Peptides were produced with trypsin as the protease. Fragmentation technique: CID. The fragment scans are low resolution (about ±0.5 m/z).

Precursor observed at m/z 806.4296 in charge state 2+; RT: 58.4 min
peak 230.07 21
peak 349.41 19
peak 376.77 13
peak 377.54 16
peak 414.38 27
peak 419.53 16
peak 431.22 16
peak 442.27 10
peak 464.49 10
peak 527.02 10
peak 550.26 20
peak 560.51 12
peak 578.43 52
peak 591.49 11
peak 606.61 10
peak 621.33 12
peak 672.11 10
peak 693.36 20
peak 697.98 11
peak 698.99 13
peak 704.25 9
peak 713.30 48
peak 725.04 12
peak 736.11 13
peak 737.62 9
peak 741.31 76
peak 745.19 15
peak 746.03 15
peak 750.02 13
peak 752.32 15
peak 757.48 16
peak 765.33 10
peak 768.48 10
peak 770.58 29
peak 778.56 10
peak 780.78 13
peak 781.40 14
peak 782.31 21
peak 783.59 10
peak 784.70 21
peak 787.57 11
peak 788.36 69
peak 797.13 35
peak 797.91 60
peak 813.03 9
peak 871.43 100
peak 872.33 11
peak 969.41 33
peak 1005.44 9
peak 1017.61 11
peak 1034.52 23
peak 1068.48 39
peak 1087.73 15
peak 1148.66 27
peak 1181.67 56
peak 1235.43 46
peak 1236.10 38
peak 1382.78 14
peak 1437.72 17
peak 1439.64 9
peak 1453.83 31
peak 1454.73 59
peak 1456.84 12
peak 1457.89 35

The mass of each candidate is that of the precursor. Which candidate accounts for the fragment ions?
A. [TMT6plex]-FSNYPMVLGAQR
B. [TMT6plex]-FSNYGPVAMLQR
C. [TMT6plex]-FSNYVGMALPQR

Option: A; peptide: [TMT6plex]-FSNYPMVLGAQR. Matched fragment ions of the b and y series: 13 for A, 10 for B and 9 for C.

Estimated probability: 99%
Matched peaks: 871.43 is y8, 741.31 is b4, 1181.67 is b8, 578.43 is b3, 713.30 is a4, 1235.43 is y11, 1068.48 is b7, 797.13 is prec-H2O^2+, 969.41 is b6, 1148.66 is y10, 1034.52 is y9, 550.26 is a3, 1437.72 is b11, 431.22 is y4, 872.33 is y8 iso1